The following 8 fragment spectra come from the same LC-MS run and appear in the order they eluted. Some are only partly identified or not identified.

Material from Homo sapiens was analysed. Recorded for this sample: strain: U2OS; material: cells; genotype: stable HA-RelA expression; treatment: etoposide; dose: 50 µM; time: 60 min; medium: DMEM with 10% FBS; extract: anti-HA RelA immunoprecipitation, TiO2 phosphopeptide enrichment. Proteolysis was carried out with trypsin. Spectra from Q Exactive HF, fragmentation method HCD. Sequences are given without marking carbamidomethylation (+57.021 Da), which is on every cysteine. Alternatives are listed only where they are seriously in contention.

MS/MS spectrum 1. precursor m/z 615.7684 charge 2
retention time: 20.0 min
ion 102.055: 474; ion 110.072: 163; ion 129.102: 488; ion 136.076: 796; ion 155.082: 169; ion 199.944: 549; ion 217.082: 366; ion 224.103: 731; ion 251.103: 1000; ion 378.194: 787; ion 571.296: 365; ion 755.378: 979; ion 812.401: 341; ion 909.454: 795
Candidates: {"GPS[Phospho]PGPSGPANGR": "90%"}
Modified residues: phosphorylation on S3
Elemental formula: C47H76N17O20P
Precursor mass error: +2.6 ppm
Observed mass: 1229.522 Da
Interpreted peaks:
ion 102.055: 474 [none]; ion 110.072: 163 [none]; ion 129.102: 488 [none]; ion 136.076: 796 [none]; ion 155.082: 169 [b2]; ion 199.944: 549 [none]; ion 217.082: 366 [none]; ion 224.103: 731 [b3-H3PO4]; ion 251.103: 1000 [none]; ion 378.194: 787 [y8++]; ion 571.296: 365 [y6]; ion 755.378: 979 [y8]; ion 812.401: 341 [y9]; ion 909.454: 795 [y10]

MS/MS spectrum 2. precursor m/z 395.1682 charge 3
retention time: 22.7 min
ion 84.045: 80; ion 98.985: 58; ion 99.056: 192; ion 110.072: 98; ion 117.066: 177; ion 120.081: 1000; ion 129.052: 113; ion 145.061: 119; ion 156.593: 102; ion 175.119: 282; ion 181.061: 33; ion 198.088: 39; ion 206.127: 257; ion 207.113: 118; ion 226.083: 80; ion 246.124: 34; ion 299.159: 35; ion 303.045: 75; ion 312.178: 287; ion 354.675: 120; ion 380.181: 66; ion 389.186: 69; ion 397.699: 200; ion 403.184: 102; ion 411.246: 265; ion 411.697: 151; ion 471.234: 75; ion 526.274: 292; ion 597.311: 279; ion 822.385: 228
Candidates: {"GSFS[Phospho]QADVHR": "99%"}
Modified residues: phosphorylation on S4
Elemental formula: C46H71N16O19P
Precursor mass error: +0.7 ppm
Observed mass: 1182.483 Da
Interpreted peaks:
ion 84.045: 80 [Imm-Q-NH3]; ion 98.985: 58 [none]; ion 99.056: 192 [none]; ion 110.072: 98 [Imm-H]; ion 117.066: 177 [a2]; ion 120.081: 1000 [Imm-F]; ion 129.052: 113 [none]; ion 145.061: 119 [b2]; ion 156.593: 102 [y2++]; ion 175.119: 282 [y1]; ion 181.061: 33 [none]; ion 198.088: 39 [none]; ion 206.127: 257 [y3++]; ion 207.113: 118 [none]; ion 226.083: 80 [none]; ion 246.124: 34 [none]; ion 299.159: 35 [y5++]; ion 303.045: 75 [none]; ion 312.178: 287 [y2]; ion 354.675: 120 [y6-NH3++]; ion 380.181: 66 [none]; ion 389.186: 69 [none]; ion 397.699: 200 [y7-H3PO4++]; ion 403.184: 102 [none]; ion 411.246: 265 [y3]; ion 411.697: 151 [none]; ion 471.234: 75 [y8-H3PO4++]; ion 526.274: 292 [y4]; ion 597.311: 279 [y5]; ion 822.385: 228 [none]

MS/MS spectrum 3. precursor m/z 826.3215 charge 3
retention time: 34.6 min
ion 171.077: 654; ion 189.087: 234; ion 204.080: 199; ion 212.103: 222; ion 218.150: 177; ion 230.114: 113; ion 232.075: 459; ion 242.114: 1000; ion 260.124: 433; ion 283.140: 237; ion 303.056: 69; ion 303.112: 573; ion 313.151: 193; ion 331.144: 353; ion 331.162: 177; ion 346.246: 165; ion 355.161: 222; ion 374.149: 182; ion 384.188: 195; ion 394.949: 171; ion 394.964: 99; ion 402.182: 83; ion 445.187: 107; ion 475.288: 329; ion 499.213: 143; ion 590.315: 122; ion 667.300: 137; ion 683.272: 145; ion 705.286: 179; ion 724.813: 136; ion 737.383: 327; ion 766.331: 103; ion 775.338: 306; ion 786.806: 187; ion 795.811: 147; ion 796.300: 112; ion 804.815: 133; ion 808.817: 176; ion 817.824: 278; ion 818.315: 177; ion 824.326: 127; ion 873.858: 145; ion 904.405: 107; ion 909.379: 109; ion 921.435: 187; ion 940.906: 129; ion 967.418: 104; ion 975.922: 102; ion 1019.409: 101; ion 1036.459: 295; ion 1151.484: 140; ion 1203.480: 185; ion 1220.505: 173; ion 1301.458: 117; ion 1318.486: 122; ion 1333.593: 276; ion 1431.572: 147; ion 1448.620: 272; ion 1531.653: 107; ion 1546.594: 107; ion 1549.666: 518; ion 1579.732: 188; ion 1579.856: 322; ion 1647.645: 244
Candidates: {"TSAAACAVTDLS[Phospho]DDS[Phospho]DFDEKAK": "98%"}
Modified residues: phosphorylation on S12 and phosphorylation on S15
Elemental formula: C94H151N25O47P2S
Precursor mass error: +1.5 ppm
Observed mass: 2475.943 Da
Interpreted peaks:
ion 171.077: 654 [b2-H2O]; ion 189.087: 234 [b2]; ion 204.080: 199 [int AC-CO]; ion 212.103: 222 [int SAA-H2O]; ion 218.150: 177 [y2]; ion 230.114: 113 [int SAA]; ion 232.075: 459 [int AC]; ion 242.114: 1000 [b3-H2O]; ion 260.124: 433 [b3]; ion 283.140: 237 [none]; ion 303.056: 69 [none]; ion 303.112: 573 [int AAC]; ion 313.151: 193 [b4-H2O]; ion 331.144: 353 [int CAV]; ion 331.162: 177 [b4]; ion 346.246: 165 [y3]; ion 355.161: 222 [none]; ion 374.149: 182 [int AAAC]; ion 384.188: 195 [b5-H2O]; ion 394.949: 171 [none]; ion 394.964: 99 [none]; ion 402.182: 83 [int ACAV]; ion 445.187: 107 [none]; ion 475.288: 329 [y4]; ion 499.213: 143 [none]; ion 590.315: 122 [y5]; ion 667.300: 137 [none]; ion 683.272: 145 [none]; ion 705.286: 179 [none]; ion 724.813: 136 [none]; ion 737.383: 327 [y6]; ion 766.331: 103 [none]; ion 775.338: 306 [none]; ion 786.806: 187 [none]; ion 795.811: 147 [none]; ion 796.300: 112 [none]; ion 804.815: 133 [none]; ion 808.817: 176 [none]; ion 817.824: 278 [none]; ion 818.315: 177 [none]; ion 824.326: 127 [y14-H3PO4++]; ion 873.858: 145 [y15-H3PO4++]; ion 904.405: 107 [none]; ion 909.379: 109 [y16-H3PO4++]; ion 921.435: 187 [y8-H3PO4]; ion 940.906: 129 [none]; ion 967.418: 104 [none]; ion 975.922: 102 [none]; ion 1019.409: 101 [y8]; ion 1036.459: 295 [y9-H3PO4]; ion 1151.484: 140 [y10-H3PO4]; ion 1203.480: 185 [none]; ion 1220.505: 173 [none]; ion 1301.458: 117 [none]; ion 1318.486: 122 [y11-H3PO4]; ion 1333.593: 276 [none]; ion 1431.572: 147 [y12-H3PO4]; ion 1448.620: 272 [none]; ion 1531.653: 107 [none]; ion 1546.594: 107 [y13-H3PO4]; ion 1549.666: 518 [none]; ion 1579.732: 188 [none]; ion 1579.856: 322 [none]; ion 1647.645: 244 [y14-H3PO4]

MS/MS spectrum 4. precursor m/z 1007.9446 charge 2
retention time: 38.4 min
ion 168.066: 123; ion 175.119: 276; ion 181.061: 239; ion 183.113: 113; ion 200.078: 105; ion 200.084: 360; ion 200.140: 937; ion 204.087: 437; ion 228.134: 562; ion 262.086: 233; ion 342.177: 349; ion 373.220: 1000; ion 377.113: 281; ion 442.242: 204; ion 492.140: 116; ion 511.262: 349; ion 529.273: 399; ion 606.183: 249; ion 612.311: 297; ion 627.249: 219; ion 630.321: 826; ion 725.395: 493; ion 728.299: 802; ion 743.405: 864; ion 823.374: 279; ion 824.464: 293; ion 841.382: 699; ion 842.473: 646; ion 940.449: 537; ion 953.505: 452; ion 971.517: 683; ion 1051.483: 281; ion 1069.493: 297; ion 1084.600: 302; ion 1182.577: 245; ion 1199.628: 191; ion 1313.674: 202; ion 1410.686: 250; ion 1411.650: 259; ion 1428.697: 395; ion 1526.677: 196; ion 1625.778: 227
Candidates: {"NINM[Oxidation]DNDLEVLTSS[Phospho]PTR": "98%"}
Modified residues: oxidation on M4 and phosphorylation on S14
Elemental formula: C78H132N23O35PS
Precursor mass error: +1.6 ppm
Observed mass: 2013.875 Da
Interpreted peaks:
ion 168.066: 123 [none]; ion 175.119: 276 [y1]; ion 181.061: 239 [none]; ion 183.113: 113 [none]; ion 200.078: 105 [none]; ion 200.084: 360 [none]; ion 200.140: 937 [a2]; ion 204.087: 437 [none]; ion 228.134: 562 [b2]; ion 262.086: 233 [int NM[Oxidation]]; ion 342.177: 349 [b3]; ion 373.220: 1000 [y3]; ion 377.113: 281 [int NM[Oxidation]D]; ion 442.242: 204 [y4-H3PO4]; ion 492.140: 116 [int M[Oxidation]DND]; ion 511.262: 349 [none]; ion 529.273: 399 [y5-H3PO4]; ion 606.183: 249 [none]; ion 612.311: 297 [none]; ion 627.249: 219 [y5]; ion 630.321: 826 [y6-H3PO4]; ion 725.395: 493 [none]; ion 728.299: 802 [y6]; ion 743.405: 864 [y7-H3PO4]; ion 823.374: 279 [y7-H2O]; ion 824.464: 293 [none]; ion 841.382: 699 [y7]; ion 842.473: 646 [y8-H3PO4]; ion 940.449: 537 [y8]; ion 953.505: 452 [none]; ion 971.517: 683 [y9-H3PO4]; ion 1051.483: 281 [y9-H2O]; ion 1069.493: 297 [y9]; ion 1084.600: 302 [y10-H3PO4]; ion 1182.577: 245 [y10]; ion 1199.628: 191 [y11-H3PO4]; ion 1313.674: 202 [y12-H3PO4]; ion 1410.686: 250 [none]; ion 1411.650: 259 [y12]; ion 1428.697: 395 [y13-H3PO4]; ion 1526.677: 196 [y13]; ion 1625.778: 227 [none]

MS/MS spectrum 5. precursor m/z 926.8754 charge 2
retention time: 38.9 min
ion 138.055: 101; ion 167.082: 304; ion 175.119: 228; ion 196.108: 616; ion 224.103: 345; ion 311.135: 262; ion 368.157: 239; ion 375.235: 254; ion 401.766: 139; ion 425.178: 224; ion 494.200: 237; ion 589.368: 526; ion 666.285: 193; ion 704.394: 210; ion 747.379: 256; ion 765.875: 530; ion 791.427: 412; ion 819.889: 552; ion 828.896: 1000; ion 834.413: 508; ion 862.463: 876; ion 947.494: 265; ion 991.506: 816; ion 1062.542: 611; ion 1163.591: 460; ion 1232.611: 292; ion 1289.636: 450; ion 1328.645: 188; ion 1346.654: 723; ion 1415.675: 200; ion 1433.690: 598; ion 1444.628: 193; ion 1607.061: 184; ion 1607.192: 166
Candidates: {"GS[Phospho]PSGGS[Phospho]TAEASDTLSIR": "98%"}
Modified residues: phosphorylation on S2 and phosphorylation on S7
Elemental formula: C67H115N21O36P2
Precursor mass error: +4.0 ppm
Observed mass: 1851.736 Da
Interpreted peaks:
ion 138.055: 101 [none]; ion 167.082: 304 [none]; ion 175.119: 228 [y1]; ion 196.108: 616 [none]; ion 224.103: 345 [b3-H3PO4]; ion 311.135: 262 [b4-H3PO4]; ion 368.157: 239 [b5-H3PO4]; ion 375.235: 254 [y3]; ion 401.766: 139 [none]; ion 425.178: 224 [b6-H3PO4]; ion 494.200: 237 [none]; ion 589.368: 526 [y5]; ion 666.285: 193 [none]; ion 704.394: 210 [y6]; ion 747.379: 256 [none]; ion 765.875: 530 [y16-H3PO4++]; ion 791.427: 412 [y7]; ion 819.889: 552 [none]; ion 828.896: 1000 [none]; ion 834.413: 508 [none]; ion 862.463: 876 [y8]; ion 947.494: 265 [none]; ion 991.506: 816 [y9]; ion 1062.542: 611 [y10]; ion 1163.591: 460 [y11]; ion 1232.611: 292 [y12-H3PO4]; ion 1289.636: 450 [y13-H3PO4]; ion 1328.645: 188 [none]; ion 1346.654: 723 [y14-H3PO4]; ion 1415.675: 200 [none]; ion 1433.690: 598 [y15-H3PO4]; ion 1444.628: 193 [y14]; ion 1607.061: 184 [none]; ion 1607.192: 166 [none]

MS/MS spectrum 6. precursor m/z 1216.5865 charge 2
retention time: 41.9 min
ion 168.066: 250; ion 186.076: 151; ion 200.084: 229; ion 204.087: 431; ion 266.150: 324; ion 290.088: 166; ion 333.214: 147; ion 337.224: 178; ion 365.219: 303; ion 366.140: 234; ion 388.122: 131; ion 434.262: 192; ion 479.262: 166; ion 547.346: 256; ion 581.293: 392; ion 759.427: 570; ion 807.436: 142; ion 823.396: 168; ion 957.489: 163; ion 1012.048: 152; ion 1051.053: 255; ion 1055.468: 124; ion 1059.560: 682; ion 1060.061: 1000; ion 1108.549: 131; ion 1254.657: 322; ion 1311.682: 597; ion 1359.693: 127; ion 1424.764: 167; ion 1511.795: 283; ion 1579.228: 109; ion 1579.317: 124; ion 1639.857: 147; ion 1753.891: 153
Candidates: {"TDPPAVNGASLGPSIS[Phospho]EPDLTSVK": "98%"}
Modified residues: phosphorylation on S16
Elemental formula: C101H167N26O41P
Precursor mass error: +2.7 ppm
Observed mass: 2431.158 Da
Interpreted peaks:
ion 168.066: 250 [none]; ion 186.076: 151 [none]; ion 200.084: 229 [none]; ion 204.087: 431 [none]; ion 266.150: 324 [int PPA]; ion 290.088: 166 [none]; ion 333.214: 147 [y3]; ion 337.224: 178 [none]; ion 365.219: 303 [int PPAV]; ion 366.140: 234 [none]; ion 388.122: 131 [none]; ion 434.262: 192 [y4]; ion 479.262: 166 [int PPAVN]; ion 547.346: 256 [y5]; ion 581.293: 392 [b6]; ion 759.427: 570 [y7]; ion 807.436: 142 [none]; ion 823.396: 168 [b9]; ion 957.489: 163 [y9-H3PO4]; ion 1012.048: 152 [none]; ion 1051.053: 255 [none]; ion 1055.468: 124 [y9]; ion 1059.560: 682 [y22-H3PO4++]; ion 1060.061: 1000 [y22-H3PO4++ 13C]; ion 1108.549: 131 [y22++]; ion 1254.657: 322 [y12-H3PO4]; ion 1311.682: 597 [y13-H3PO4]; ion 1359.693: 127 [b15-H2O]; ion 1424.764: 167 [y14-H3PO4]; ion 1511.795: 283 [y15-H3PO4]; ion 1579.228: 109 [none]; ion 1579.317: 124 [none]; ion 1639.857: 147 [y17-H3PO4]; ion 1753.891: 153 [y18-H3PO4]

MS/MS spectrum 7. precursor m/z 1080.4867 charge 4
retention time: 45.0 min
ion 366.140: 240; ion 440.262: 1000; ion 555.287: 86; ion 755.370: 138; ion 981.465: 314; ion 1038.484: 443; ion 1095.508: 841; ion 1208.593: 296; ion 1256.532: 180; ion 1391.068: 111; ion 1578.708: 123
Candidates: {"EPQEKEDADGERADSTYGSSSLTYTLS[Phospho]LLGGPEAEDPAPR": "5%", "EPQEKEDADGERADS[Phospho]TYGSSSLTYTLSLLGGPEAEDPAPR": "5%", "EPQEKEDADGERADSTYGSSS[Phospho]LTYTLSLLGGPEAEDPAPR": "5%", "EPQEKEDADGERADSTYGSS[Phospho]SLTYTLSLLGGPEAEDPAPR": "5%", "none of these": "80%"}
The doubt is over which residue is modified.
Observed mass: 4317.918 Da
Interpreted peaks for the leading candidate:
ion 366.140: 240 [none]; ion 440.262: 1000 [y4]; ion 555.287: 86 [y5]; ion 755.370: 138 [y7]; ion 981.465: 314 [y9]; ion 1038.484: 443 [y10]; ion 1095.508: 841 [y11]; ion 1208.593: 296 [y12]; ion 1256.532: 180 [none]; ion 1391.068: 111 [none]; ion 1578.708: 123 [none]

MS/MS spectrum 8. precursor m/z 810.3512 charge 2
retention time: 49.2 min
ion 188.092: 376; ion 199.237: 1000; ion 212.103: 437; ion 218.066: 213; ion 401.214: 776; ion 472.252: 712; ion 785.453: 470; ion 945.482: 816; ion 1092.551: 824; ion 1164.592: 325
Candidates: {"S[Phospho]MSAAFCSLLAPER": "50%", "SMS[Phospho]AAFCSLLAPER": "40%"}
The doubt is over which residue is modified.
Observed mass: 1618.688 Da
Interpreted peaks for the leading candidate:
ion 188.092: 376 [none]; ion 199.237: 1000 [none]; ion 212.103: 437 [none]; ion 218.066: 213 [none]; ion 401.214: 776 [y3]; ion 472.252: 712 [y4]; ion 785.453: 470 [y7]; ion 945.482: 816 [y8]; ion 1092.551: 824 [y9]; ion 1164.592: 325 [none]